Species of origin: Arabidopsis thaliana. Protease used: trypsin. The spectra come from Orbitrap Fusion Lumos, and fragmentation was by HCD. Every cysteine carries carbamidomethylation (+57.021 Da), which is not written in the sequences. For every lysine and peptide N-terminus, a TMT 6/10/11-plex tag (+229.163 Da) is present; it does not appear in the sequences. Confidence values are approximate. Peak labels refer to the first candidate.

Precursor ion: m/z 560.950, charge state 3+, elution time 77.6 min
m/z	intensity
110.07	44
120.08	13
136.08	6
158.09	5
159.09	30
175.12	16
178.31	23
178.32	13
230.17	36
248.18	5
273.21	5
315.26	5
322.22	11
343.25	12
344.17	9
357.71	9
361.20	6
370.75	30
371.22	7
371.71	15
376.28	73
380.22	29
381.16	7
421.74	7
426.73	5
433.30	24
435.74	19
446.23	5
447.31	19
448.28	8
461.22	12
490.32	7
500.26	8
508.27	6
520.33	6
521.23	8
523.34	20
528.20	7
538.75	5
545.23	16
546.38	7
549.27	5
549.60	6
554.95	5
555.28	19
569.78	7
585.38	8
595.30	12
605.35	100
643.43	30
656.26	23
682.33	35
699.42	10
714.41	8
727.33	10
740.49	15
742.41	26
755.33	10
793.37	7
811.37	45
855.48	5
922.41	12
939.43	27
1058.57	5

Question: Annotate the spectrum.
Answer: 175.12 y(1) | 361.20 y(2) | 508.27 y(3) | 595.30 y(4) | 682.33 y(5) | 811.37 y(6) | 939.43 y(7) | 538.75 y(8)++ | 343.25 b(1) | 490.32 b(2) | 605.35 b(3) | 742.41 b(4) | 371.71 b(4)++ | 435.74 b(5)++ | 500.26 b(6)++ | 158.09 y(1)-NH3 | 344.17 y(2)-NH3 | 793.37 y(6)-H2O | 922.41 y(7)-NH3 | 461.22 y(7)-H2O++ | 426.73 b(5)-H2O++ | 315.26 a(1) | 714.41 a(4) | 554.95 p-H2O+++ | 555.28 p-NH3+++ | 110.07 imm. H | 120.08 imm. F | 159.09 imm. W | 230.17 tag ion

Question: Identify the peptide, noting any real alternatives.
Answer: IFDHQESSFWR
Confidence: 0.99

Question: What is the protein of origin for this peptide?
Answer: Inositol polyphosphate multikinase beta (IPK2b, Q9FLT2), residues 141 to 151; it is shared, with other genes numbering 1.

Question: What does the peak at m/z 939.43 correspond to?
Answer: The ion at m/z 939.43 is y(7), corresponding to the last 7 residues (QESSFWR), charge 1+.

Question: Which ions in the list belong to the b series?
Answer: b1, b2, b3, b4, b5 and b6.